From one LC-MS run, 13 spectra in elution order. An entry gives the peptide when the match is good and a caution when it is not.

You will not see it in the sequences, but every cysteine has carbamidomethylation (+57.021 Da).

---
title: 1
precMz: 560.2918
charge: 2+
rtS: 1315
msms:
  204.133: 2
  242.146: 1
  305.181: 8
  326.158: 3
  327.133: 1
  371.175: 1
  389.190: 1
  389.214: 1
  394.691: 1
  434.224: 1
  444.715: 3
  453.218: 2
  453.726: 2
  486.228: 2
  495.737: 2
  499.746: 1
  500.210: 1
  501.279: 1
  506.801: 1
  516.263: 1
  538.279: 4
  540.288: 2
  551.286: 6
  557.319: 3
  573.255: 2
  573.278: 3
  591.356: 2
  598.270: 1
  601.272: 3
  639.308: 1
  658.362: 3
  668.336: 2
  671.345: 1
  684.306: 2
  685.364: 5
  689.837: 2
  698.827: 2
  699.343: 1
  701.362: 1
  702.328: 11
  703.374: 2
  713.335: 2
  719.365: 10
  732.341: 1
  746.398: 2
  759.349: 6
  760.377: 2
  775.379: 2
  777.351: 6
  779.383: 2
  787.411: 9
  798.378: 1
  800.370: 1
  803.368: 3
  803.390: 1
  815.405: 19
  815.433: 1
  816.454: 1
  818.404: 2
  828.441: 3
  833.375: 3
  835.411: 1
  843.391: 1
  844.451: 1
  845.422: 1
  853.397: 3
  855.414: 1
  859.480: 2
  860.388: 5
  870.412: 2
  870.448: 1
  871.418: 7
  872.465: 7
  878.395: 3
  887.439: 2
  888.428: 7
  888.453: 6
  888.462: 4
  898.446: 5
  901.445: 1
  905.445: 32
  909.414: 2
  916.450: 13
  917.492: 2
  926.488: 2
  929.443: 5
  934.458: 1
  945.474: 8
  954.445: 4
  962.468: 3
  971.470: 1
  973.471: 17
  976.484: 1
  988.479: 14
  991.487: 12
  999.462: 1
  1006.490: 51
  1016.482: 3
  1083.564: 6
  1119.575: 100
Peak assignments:
- 204.13: y2+
- 305.18: y3+
- 394.69: y7-NH3++
- 551.29: precursor-H2O++
- 557.32: y5-H2O+
- 658.36: y6-H2O+
- 701.36: b6+
- 787.41: y7-H2O+
- 798.38: b7-NH3+
- 815.41: b7+
- 888.45: a8+
- 898.45: b8-H2O+
- 916.45: b8+
- 945.47: a9+
- 973.47: b9+
- 988.48: y9-H2O+
- 1006.49: y9+
- 1119.58: precursor+
Best match: LNSETRNTGK
ID confidence: 0.90
Measured neutral mass: 1118.569 Da

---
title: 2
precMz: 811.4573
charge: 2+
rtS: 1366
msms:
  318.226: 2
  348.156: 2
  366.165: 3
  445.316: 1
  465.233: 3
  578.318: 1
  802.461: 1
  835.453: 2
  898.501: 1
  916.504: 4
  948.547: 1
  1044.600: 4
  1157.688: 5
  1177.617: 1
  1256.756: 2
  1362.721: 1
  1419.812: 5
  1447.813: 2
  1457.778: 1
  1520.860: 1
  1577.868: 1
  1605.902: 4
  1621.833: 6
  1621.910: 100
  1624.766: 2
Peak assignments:
- 348.16: b3-H2O+
- 366.17: b3+
- 445.32: y4+
- 465.23: b4+
- 578.32: b5+
- 802.46: precursor-H2O++
- 835.45: b7+
- 898.50: y8-H2O+
- 916.50: y8+
- 948.55: b8+
- 1044.60: y9+
- 1157.69: y10+
- 1177.62: b10+
- 1256.76: y11+
- 1362.72: b12+
- 1419.81: y12+
- 1457.78: b13-H2O+
- 1520.86: y13+
- 1621.91: precursor+
Best match: TTYVIKELNDKGIK
ID confidence: 0.99
Measured neutral mass: 1620.900 Da

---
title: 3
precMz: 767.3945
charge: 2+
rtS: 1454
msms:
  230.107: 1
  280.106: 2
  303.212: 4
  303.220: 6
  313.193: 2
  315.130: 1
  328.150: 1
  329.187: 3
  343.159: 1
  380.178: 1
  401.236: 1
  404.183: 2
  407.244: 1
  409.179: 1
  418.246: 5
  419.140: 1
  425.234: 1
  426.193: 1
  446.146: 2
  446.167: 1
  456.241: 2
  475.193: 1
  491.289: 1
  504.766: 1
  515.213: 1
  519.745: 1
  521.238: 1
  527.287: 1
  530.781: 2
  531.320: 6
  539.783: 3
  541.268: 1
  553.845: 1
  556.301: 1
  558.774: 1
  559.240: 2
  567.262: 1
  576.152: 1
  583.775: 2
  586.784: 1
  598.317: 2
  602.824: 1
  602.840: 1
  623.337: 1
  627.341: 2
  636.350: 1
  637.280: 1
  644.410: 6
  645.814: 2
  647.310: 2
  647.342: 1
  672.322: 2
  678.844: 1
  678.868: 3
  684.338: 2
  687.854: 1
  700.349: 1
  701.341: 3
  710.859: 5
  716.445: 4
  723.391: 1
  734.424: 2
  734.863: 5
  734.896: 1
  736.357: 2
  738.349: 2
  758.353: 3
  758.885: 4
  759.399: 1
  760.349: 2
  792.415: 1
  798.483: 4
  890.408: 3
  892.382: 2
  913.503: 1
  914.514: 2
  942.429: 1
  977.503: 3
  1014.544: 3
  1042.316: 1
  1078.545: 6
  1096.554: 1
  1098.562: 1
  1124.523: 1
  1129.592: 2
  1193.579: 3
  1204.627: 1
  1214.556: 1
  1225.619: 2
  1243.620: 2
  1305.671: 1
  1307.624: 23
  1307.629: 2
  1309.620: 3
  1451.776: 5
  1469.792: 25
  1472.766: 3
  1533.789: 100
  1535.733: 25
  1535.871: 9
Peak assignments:
- 303.21: y2+
- 343.16: int(LND)
- 418.25: y3+
- 456.24: b4+
- 530.78: y9-H2O++
- 531.32: y4+
- 539.78: y9++
- 644.41: y5+
- 645.81: y11-NH3++
- 672.32: b6+
- 710.86: y12++
- 758.89: precursor-NH3++
- 798.48: y7-CH4SO+
- 890.41: b8+
- 913.50: y8-CH4SO+
- 914.51: y8-CH4SO+ isotope
- 977.50: y8+
- 1078.55: y9+
- 1098.56: b10-H2O+
- 1193.58: y10+
- 1214.56: b11-NH3+
- 1243.62: y11-CH4SO+
- 1307.62: y11+
- 1533.79: precursor+
Best match: LLNDTDM(+15.99)AIIDKR
ID confidence: 0.99
Measured neutral mass: 1532.774 Da

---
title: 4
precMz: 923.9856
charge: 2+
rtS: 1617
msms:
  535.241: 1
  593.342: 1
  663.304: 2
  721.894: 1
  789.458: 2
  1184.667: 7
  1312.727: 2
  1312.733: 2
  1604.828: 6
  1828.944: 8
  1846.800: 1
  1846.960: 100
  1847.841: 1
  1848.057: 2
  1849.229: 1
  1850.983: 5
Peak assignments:
- 535.24: b4+
- 663.30: b5+
- 789.46: y7+
- 1184.67: y11+
- 1312.73: y12+
- 1604.83: y14+
- 1846.96: precursor+
Best match: EIYEQPNAIKNTLTGR
ID confidence: 0.90
Measured neutral mass: 1845.957 Da

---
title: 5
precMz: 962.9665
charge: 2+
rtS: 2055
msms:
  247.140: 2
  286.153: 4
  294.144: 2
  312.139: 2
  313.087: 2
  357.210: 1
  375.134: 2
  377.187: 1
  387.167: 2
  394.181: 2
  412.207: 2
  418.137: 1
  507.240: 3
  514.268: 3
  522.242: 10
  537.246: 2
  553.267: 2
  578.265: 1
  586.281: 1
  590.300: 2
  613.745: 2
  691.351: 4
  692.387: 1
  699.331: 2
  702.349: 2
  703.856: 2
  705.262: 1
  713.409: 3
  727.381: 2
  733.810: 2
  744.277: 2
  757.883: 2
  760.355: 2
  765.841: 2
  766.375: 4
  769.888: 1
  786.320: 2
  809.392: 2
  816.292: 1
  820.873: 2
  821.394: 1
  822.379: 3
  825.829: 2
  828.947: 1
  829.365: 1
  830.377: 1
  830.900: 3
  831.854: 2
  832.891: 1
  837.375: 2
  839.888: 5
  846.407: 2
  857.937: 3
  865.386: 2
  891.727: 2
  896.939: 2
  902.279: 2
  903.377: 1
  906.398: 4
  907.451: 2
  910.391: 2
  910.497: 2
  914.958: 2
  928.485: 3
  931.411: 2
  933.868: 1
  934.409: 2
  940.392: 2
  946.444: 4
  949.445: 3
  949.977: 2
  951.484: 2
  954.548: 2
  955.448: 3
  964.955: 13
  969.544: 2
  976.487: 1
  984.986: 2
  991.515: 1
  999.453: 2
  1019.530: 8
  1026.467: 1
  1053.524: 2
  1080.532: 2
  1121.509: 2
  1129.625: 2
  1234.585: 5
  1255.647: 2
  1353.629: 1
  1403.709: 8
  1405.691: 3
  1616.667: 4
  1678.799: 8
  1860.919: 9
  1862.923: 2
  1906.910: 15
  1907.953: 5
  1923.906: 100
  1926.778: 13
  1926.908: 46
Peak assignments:
- 247.14: b2+
- 394.18: b3+
- 507.24: y5+
- 522.24: b4+
- 578.27: y6+
- 691.35: y7+
- 702.35: y15++
- 766.38: y16++
- 830.90: y17-H2O++
- 839.89: y17++
- 906.40: b8+
- 1019.53: y11+
- 1121.51: b11+
- 1234.59: b12+
- 1403.71: y15+
- 1678.80: y17+
Best match: VFM(+15.99)QPASEGTGIIAGGAM(+15.99)R
ID confidence: 0.90
Measured neutral mass: 1923.918 Da

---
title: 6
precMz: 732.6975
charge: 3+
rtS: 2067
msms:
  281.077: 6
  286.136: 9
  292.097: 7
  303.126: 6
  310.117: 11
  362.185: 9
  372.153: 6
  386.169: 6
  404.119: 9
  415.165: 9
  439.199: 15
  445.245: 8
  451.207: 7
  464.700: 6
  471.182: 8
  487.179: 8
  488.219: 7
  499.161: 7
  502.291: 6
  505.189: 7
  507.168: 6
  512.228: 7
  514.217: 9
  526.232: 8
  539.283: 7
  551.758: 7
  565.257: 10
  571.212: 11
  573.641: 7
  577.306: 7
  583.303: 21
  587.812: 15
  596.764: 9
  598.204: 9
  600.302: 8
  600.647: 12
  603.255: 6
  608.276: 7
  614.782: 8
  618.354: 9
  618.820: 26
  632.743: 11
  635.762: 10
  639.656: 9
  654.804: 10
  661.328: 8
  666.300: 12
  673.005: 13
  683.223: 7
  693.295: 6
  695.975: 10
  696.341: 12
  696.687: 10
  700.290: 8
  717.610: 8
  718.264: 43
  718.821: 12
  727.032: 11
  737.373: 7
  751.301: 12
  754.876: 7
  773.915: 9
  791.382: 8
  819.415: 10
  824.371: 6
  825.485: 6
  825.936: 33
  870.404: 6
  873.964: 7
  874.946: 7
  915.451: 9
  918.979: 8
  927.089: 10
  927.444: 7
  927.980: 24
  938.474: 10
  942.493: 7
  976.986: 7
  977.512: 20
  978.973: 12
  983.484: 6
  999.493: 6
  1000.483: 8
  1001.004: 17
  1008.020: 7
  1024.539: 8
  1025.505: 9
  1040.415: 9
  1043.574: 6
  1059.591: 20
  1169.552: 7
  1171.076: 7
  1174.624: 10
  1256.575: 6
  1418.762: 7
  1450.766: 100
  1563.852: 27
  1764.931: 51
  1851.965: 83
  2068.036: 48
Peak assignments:
- 445.25: y8++
- 587.81: y11++
- 618.35: y6+
- 727.03: precursor-NH3+++
- 773.92: y14-NH3++
- 825.94: y15++
- 873.96: y16-H2O++
- 976.99: y18++
- 1025.51: y19-H2O++
- 1059.59: y10+
- 1174.62: y11+
- 1450.77: y13+
- 1563.85: y14+
- 1764.93: y16+
- 1851.97: y17+
- 2068.04: y19+
Best match: GADTSNSIYIDGIRDIGSVSR
ID confidence: 0.99
Measured neutral mass: 2195.071 Da

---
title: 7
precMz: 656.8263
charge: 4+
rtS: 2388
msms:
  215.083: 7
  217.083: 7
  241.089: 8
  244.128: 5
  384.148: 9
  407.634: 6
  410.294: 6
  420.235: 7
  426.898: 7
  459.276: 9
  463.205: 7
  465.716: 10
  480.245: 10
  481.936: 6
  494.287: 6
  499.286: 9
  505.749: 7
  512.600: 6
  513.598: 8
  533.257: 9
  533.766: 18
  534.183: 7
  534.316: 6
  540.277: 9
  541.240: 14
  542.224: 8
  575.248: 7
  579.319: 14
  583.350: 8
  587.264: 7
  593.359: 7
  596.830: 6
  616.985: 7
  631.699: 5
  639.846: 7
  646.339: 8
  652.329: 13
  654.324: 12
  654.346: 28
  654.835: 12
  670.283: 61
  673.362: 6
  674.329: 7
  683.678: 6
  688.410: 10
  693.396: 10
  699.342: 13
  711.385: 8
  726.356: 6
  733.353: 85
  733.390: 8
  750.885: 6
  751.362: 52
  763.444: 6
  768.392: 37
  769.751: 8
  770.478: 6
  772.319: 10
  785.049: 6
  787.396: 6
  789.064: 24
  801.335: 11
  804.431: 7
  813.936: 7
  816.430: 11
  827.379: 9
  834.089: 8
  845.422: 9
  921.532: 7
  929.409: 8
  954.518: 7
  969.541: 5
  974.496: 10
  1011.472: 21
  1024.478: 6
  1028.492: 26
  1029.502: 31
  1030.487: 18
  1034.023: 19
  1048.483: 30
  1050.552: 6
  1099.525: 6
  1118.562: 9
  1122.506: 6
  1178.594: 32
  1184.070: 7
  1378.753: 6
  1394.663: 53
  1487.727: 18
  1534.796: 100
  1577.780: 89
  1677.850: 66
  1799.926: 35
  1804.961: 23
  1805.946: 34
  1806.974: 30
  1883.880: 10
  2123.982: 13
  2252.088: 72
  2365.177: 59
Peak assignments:
- 217.08: int(SE)
- 533.26: y9++
- 541.24: b5-H2O+
- 542.22: b5-NH3+
- 646.34: y17+++
- 654.32: y11++
- 670.28: b6-H2O+
- 733.35: y13++
- 751.36: y20+++
- 789.06: y21+++
- 1028.49: b9-H2O+
- 1029.50: b9-H2O+ isotope
- 1048.48: y9-NH3+
- 1178.59: y10+
- 1394.66: y12+
- 1677.85: y15+
- 1805.95: y16+
- 2252.09: y20+
- 2365.18: y21+
Best match: QMLGEEMKVIASELGEERFSQGR
ID confidence: 0.90
Measured neutral mass: 2623.276 Da

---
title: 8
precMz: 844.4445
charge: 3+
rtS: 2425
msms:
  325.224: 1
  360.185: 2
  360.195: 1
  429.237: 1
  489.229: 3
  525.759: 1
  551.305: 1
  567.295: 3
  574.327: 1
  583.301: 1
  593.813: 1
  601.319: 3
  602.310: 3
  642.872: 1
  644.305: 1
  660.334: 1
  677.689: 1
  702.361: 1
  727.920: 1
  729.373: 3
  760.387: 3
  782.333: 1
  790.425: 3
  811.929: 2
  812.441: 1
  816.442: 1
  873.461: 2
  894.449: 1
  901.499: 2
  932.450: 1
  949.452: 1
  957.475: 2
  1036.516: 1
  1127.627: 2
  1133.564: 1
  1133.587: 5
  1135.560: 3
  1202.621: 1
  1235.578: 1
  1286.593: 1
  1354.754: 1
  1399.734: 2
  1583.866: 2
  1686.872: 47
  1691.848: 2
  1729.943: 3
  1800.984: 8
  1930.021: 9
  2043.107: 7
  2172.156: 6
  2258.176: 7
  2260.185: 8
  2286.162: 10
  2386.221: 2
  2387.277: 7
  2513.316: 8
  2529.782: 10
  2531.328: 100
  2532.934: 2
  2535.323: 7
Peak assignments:
- 360.19: b4+
- 489.23: b5+
- 602.31: b6+
- 932.45: b9-NH3+
- 949.45: b9+
- 1354.75: y12+
- 1729.94: y15+
- 1800.98: y16+
- 1930.02: y17+
- 2043.11: y18+
- 2172.16: y19+
- 2286.16: b21+
- 2387.28: y21+
- 2531.33: precursor+
Best match: SGKSELEAFEVALENVRPTVEVK
ID confidence: 0.90
Measured neutral mass: 2530.312 Da
Likely interfering peptide: IELSSAQQTDVNLPYITADATGPK (3+, m/z 844.76): b6+ 601.32, b7+ 729.37, y9+ 873.46, y11+ 1133.59

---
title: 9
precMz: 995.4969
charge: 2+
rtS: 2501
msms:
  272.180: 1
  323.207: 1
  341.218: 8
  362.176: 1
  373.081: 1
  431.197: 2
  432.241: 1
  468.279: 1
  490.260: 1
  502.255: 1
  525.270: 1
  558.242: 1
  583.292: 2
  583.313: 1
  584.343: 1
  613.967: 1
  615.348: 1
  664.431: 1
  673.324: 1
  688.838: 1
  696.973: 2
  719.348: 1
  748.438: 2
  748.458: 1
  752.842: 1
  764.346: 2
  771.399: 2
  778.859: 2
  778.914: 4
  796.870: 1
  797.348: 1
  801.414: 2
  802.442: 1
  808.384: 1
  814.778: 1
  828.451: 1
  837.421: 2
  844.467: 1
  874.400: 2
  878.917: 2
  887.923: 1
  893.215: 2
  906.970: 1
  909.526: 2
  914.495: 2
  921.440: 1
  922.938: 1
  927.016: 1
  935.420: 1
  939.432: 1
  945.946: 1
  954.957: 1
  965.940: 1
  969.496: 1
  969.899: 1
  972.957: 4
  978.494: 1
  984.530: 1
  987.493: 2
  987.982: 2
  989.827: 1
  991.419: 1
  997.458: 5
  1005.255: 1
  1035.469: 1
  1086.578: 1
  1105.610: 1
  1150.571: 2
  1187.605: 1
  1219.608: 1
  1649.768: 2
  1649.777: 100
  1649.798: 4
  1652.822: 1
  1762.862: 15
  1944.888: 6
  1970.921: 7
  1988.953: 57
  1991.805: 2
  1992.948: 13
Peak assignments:
- 323.21: b3-H2O+
- 341.22: b3+
- 432.24: y4+
- 771.40: b7+
- 1219.61: y11+
- 1649.78: y15+
- 1762.86: y16+
Best match: NIIPGFENCDATILSTPK
ID confidence: 0.60
Other contenders: other, probability 0.40
Measured neutral mass: 1988.979 Da

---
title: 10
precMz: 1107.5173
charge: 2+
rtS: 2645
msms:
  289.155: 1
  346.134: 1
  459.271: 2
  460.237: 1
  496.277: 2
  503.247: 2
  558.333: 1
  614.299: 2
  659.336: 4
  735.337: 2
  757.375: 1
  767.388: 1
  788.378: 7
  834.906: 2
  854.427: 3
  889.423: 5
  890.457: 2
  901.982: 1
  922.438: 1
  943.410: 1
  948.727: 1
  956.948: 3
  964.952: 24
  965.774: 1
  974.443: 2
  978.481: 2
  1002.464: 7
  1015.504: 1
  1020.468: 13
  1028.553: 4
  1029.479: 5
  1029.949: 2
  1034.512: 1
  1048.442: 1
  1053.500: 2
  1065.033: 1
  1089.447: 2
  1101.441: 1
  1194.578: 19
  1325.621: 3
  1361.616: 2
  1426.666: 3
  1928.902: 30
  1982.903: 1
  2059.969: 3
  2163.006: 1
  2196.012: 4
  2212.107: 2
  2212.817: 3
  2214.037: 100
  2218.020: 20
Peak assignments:
- 496.28: b5+
- 503.25: int(EPIY)
- 659.34: b6+
- 735.34: int(PIYETM)
- 767.39: y7+
- 788.38: b7+
- 854.43: y8+
- 889.42: b8+
- 964.95: y17++
- 1002.46: b9-H2O+
- 1020.47: b9+
- 1029.48: y18++
- 1194.58: y11+
- 1325.62: y12+
- 1426.67: y13+
- 1928.90: y17+
- 2214.04: precursor+
Best match: GVEPIYETMPGWSESTFGVK
ID confidence: 0.90
Measured neutral mass: 2213.020 Da

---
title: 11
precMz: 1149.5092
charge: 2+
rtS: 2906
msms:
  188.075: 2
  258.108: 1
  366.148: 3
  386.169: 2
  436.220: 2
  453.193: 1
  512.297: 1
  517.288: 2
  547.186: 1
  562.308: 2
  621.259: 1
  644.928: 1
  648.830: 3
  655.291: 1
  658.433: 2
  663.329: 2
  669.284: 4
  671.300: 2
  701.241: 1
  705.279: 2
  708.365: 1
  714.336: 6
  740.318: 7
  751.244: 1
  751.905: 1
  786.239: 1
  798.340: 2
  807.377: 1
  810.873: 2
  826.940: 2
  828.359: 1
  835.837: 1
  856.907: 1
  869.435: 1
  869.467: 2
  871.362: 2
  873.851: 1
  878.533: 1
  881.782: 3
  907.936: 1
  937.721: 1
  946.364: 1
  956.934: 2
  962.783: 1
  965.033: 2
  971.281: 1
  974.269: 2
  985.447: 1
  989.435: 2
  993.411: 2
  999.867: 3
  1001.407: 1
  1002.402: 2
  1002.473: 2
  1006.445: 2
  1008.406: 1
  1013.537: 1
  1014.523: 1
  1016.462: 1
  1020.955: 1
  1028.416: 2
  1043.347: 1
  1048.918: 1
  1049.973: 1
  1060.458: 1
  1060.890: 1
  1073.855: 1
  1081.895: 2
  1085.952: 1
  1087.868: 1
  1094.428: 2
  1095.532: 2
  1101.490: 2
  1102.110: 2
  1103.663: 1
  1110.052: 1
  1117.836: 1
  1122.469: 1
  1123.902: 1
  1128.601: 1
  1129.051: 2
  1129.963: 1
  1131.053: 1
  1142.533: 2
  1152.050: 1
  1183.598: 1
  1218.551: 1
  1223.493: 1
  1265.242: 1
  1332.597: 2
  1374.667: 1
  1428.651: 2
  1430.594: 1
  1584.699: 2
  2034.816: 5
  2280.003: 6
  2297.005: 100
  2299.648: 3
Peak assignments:
- 258.11: b3+
- 386.17: b4+
- 669.28: b7+
- 714.34: y5+
- 740.32: b8+
- 871.36: b9+
- 956.93: y17++
- 1020.96: y18++
- 1183.60: y10+
- 1584.70: b16+
Best match: AEGQPDAAMEDGDALIFMNFR
ID confidence: 0.90
Measured neutral mass: 2297.004 Da

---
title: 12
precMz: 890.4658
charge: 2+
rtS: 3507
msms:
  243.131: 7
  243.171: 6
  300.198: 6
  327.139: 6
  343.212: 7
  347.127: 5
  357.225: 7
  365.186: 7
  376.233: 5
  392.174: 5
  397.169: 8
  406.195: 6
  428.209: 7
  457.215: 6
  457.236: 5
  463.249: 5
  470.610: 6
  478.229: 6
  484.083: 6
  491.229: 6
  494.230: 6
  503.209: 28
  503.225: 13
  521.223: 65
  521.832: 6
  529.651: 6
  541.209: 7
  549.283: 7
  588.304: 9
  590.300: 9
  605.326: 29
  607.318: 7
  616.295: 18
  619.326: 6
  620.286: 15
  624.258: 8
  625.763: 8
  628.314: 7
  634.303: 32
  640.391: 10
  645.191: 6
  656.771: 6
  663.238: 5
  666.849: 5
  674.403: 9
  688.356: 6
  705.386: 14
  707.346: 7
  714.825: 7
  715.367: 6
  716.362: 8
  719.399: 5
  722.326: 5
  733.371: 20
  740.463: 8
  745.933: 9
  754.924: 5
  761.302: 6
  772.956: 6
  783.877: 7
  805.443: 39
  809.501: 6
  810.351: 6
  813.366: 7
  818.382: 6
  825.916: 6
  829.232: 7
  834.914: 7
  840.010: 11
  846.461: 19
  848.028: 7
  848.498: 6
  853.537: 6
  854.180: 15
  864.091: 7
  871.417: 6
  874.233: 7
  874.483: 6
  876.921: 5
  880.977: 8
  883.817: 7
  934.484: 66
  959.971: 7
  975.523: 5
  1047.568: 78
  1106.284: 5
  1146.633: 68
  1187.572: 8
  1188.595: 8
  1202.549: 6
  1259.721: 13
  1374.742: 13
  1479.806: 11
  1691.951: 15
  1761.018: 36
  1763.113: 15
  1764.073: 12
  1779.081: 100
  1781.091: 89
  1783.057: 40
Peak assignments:
- 243.13: b2+
- 357.23: y3-H2O+
- 406.20: b3+
- 503.21: b4-H2O+
- 521.22: b4+
- 588.30: y5-NH3+
- 605.33: y5+
- 616.30: b5-H2O+
- 634.30: b5+
- 715.37: b6-H2O+
- 733.37: b6+
- 805.44: y7+
- 846.46: b7+
- 934.48: y8+
- 1047.57: y9+
- 1146.63: y10+
- 1259.72: y11+
- 1374.74: y12+
Best match: EIYDIVLESLETSLR
ID confidence: 0.99
Measured neutral mass: 1778.917 Da

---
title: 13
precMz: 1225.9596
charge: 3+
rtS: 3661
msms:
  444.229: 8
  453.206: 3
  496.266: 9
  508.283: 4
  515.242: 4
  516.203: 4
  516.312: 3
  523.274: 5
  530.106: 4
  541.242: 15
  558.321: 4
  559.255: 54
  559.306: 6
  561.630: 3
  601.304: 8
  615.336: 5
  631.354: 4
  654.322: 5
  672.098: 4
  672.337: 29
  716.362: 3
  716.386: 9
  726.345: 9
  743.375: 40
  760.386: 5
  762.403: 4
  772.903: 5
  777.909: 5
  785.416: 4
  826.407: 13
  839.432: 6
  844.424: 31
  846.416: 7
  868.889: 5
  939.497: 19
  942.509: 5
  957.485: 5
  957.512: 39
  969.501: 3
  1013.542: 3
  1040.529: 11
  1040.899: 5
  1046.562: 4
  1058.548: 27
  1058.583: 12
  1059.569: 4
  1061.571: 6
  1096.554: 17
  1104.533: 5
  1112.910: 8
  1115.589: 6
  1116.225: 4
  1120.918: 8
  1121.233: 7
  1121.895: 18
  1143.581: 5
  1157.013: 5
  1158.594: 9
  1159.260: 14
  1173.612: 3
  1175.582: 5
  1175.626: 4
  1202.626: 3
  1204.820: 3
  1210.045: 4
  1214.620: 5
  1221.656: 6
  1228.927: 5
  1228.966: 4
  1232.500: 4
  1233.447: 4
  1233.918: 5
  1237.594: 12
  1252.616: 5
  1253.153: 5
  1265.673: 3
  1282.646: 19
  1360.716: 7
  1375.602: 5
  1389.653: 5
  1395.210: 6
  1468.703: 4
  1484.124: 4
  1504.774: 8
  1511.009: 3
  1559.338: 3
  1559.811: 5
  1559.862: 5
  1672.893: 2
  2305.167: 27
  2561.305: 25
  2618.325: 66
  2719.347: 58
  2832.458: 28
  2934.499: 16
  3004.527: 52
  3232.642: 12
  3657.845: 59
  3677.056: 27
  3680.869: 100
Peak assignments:
- 444.23: b4+
- 516.31: y5+
- 523.27: y10++
- 541.24: b5-H2O+
- 559.26: b5+
- 654.32: b6-H2O+
- 672.34: b6+
- 726.35: b7-NH3+
- 743.38: b7+
- 760.39: y7+
- 772.90: y14++
- 826.41: b8-H2O+
- 844.42: b8+
- 939.50: b9-H2O+
- 957.49: y9-NH3+
- 957.51: b9+
- 1040.53: b10-H2O+
- 1058.55: b10+
- 1115.59: b11+
- 1143.58: y21-H2O++
- 1559.34: y30++
- 2561.31: y24+
- 2618.33: y25+
- 2719.35: y26+
- 2832.46: y27+
- 3004.53: y29+
- 3232.64: y31+
Best match: AMLQDIATLTGGTVISEEIGMELEKATLEDLGQAK
ID confidence: 0.90
Measured neutral mass: 3674.857 Da

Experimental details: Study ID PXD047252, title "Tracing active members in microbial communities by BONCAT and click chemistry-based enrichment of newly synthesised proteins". Species listed for the study: Saccharomyces cerevisiae and Escherichia coli str. K-12 substr. W3110. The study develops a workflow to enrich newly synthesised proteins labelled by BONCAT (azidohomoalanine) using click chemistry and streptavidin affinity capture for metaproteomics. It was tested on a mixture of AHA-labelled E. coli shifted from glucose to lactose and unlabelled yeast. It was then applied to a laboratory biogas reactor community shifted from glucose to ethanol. Experimental condition: extract: newly synthesised protein eluate (amino acid-blocked streptavidin beads). The protease used was trypsin. The mass spectrometer used for acquisition was Bruker Daltonics timsTOF series.